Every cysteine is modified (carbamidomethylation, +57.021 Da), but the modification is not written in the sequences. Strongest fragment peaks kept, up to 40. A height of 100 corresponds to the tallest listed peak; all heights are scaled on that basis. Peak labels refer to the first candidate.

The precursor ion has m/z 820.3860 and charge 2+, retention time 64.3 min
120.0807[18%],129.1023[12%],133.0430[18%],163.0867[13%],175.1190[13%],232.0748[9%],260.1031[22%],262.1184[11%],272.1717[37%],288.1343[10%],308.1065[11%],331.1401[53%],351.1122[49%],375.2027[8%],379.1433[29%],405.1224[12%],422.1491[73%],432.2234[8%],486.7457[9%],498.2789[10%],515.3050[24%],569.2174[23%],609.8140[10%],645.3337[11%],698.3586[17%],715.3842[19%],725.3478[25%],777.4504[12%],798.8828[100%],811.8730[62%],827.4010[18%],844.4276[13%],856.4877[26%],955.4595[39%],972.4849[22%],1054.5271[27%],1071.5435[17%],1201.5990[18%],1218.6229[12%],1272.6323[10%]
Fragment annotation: 175.1190 (y1) | 272.1717 (y2) | 515.3050 (y4) | 715.3842 (y6) | 844.4276 (y7) | 972.4849 (y8) | 486.7457 (y8++) | 1218.6229 (y10) | 609.8140 (y10++) | 645.3337 (y11++) | 725.3478 (y12++) | 351.1122 (b2) | 422.1491 (b3) | 569.2174 (b4) | 498.2789 (y4-NH3) | 698.3586 (y6-NH3) | 827.4010 (y7-NH3) | 955.4595 (y8-NH3) | 1054.5271 (y9-NH3) | 1201.5990 (y10-NH3) | 1272.6323 (y11-NH3) | 163.0867 (a1) | 811.8730 (prec-NH3++) | 232.0748 (internal CA) | 375.2027 (internal FVQ) | 379.1433 (internal CAF) | 120.0807 (immonium F) | 133.0430 (immonium C(cam))
Rank 1: (carb)-FCAFVQEAESRPR [0.99]
Modifications: carbamylation on the N-terminus
Elemental formula: C70H106N22O22S
Calculated monoisotopic mass: 1638.7573 Da
Matched intensity: 68%
Bonds covered: 10 of 12
Taxon: Homo sapiens
Measured neutral mass: 1638.757 Da
Residues the ladder does not order: A8-E9, S10-R11

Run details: Sample origin: Homo sapiens. Conditions of this sample: clinical group: histologically normal; time: adult; material: CD4+ T cells; extract: basic reversed-phase peptide fractionation; method: basic reversed-phase fractionation, LTQ Orbitrap Elite; fraction: 10. The proteins underwent trypsin digestion. Method used for fragmentation: HCD.